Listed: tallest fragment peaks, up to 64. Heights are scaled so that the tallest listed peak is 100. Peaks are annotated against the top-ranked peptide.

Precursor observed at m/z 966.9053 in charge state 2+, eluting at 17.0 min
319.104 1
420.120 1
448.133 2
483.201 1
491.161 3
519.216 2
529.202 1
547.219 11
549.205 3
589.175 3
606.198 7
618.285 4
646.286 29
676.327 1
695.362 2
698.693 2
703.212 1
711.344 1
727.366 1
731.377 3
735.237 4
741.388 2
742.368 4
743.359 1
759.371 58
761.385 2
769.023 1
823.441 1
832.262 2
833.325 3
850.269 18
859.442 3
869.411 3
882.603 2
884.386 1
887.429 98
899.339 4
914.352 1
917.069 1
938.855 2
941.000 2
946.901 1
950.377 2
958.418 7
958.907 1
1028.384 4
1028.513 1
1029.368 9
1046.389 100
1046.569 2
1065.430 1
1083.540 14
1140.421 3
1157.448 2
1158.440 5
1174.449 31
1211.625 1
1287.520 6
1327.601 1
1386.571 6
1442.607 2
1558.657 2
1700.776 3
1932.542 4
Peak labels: y6 606.198 | y7 735.237 | y8 850.269 | y10 1046.389 | y11 1174.449 | y12 1287.520 | b6 547.219 | b7 646.286 | b8 759.371 | b9 887.429 | b11 1083.540 | b13 1327.601 | y6-NH3 589.175 | y8-H2O 832.262 | y10-H2O 1028.384 | y10-NH3 1029.368 | b6-H2O 529.202 | b9-H2O 869.411 | a8 731.377
Sequence: M[Oxidation]DAGGVVIQPVDEDDGGNE - 90%
Molecular formula: C77H121N21O35S; Monoisotopic mass: 1931.8055 Da; Matched intensity: 80%; Backbone bonds with an ion: 7 of 18; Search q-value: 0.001; Protein: HMG box domain-containing protein (swsn-3, Q9BL39); Protein's organism: Caenorhabditis elegans; Residues whose order the peaks leave open: M1-V6, P10-V11, D14-E19

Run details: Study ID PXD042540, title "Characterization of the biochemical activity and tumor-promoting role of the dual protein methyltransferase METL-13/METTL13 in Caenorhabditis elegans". Species sampled: Caenorhabditis elegans. The study tests whether the C. elegans METTL13 ortholog METL-13 methylates elongation factor EEF-1A at the N-terminal G2 and at K55, as the human enzyme does. EEF-1A was enriched from wild-type and metl-13(tm6870) mutant worm extracts, and its methylation was measured by LC-MS/MS. Enzyme used for proteolysis: Glu-C.